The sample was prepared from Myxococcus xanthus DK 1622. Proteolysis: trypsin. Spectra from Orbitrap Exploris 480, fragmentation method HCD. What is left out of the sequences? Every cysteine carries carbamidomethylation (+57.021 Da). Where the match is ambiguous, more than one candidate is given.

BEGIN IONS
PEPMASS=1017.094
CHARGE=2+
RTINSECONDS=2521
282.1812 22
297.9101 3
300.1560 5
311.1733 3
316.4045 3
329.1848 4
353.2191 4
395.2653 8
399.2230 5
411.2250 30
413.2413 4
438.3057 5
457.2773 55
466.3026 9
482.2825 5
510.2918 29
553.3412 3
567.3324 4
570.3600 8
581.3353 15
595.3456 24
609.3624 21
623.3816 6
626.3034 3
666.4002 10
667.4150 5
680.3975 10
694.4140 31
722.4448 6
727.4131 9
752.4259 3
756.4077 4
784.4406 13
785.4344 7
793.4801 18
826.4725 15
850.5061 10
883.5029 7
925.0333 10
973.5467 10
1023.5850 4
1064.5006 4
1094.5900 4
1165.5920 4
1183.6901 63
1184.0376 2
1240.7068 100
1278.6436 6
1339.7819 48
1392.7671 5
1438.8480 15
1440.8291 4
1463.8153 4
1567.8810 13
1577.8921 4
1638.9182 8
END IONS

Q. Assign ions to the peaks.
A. 457.2773 y5 | 570.3600 y6 +I | 826.4725 y9 +GAQ | 973.5467 y10 +F | 1183.6901 y12 +PL | 1240.7068 y13 +G | 1339.7819 y14 +V | 1438.8480 y15 +V | 1567.8810 y16 +E | 784.4406 y16^2 | 1638.9182 y17 +A | 925.0333 y19^2 +PL | 282.1812 b3 +LAP | 395.2653 b4 +L | 466.3026 b5 +A | 595.3456 b6 +E | 694.4140 b7 +V | 793.4801 b8 +V | 850.5061 b9 +G | 1463.8153 b15 | 553.3412 y6-NH3 | 752.4259 y8-NH3 | 438.3057 a5 | 300.1560 internal AEV | 311.1733 internal PAAA | 353.2191 internal APLA | 399.2230 internal AEVV | 411.2250 internal PLAE | 413.2413 internal LAEV | 510.2918 internal PLAEV | 609.3624 internal PLAEVV

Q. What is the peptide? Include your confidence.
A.
#1 LAPLAEVVGPLFGAQIPAAAK (0.99)

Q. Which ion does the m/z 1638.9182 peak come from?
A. Peak at m/z 1638.9182, assigned y17: the last 17 residues (AEVVGPLFGAQIPAAAK), charge 1+.

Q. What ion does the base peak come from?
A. m/z 1240.7068: y13, the last 13 residues (GPLFGAQIPAAAK), charge 1+.

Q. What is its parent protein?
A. Vegetative protein (vegA, P07935), residues 46 to 66; it is shared, with other genes numbering 2.

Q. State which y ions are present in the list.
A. y5, y6, y9, y10, y12, y13, y14, y15, y16, y17 and y19.